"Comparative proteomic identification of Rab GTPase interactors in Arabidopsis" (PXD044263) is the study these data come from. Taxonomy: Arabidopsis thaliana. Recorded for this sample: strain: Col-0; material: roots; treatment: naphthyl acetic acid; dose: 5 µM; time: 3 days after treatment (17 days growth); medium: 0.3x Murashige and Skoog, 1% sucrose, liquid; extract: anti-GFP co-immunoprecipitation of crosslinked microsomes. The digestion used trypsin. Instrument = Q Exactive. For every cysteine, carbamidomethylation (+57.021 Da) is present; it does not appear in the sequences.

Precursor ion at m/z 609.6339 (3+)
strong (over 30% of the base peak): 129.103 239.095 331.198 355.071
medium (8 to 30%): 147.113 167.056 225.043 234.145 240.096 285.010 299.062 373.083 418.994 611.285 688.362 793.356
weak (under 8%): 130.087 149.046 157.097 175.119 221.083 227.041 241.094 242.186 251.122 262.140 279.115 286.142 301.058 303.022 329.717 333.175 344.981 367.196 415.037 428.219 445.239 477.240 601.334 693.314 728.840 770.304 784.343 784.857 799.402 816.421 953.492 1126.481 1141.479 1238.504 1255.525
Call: LKEASETDHQSGVNPSK (firm)
Formula: C75H123N23O30
Theoretical neutral mass: 1825.8806 Da
Matched intensity: 42%
Bond coverage: 11 of 16
Observed mass: 1825.880 Da
What each peak is:
| m/z | ion |
|---|---|
| 147.113 | y1 |
| 234.145 | y2 |
| 331.198 | y3 |
| 445.239 | y4 |
| 601.334 | y6 |
| 688.362 | y7 |
| 816.421 | y8 |
| 953.492 | y9 |
| 477.240 | y9++ |
| 693.314 | y13++ |
| 728.840 | y14++ |
| 793.356 | y15++ |
| 242.186 | b2 |
| 129.103 | y1-H2O |
| 130.087 | y1-NH3 |
| 157.097 | y3-H2O++ |
| 428.219 | y4-NH3 |
| 799.402 | y8-NH3 |
| 784.343 | y15-H2O++ |
| 784.857 | y15-NH3++ |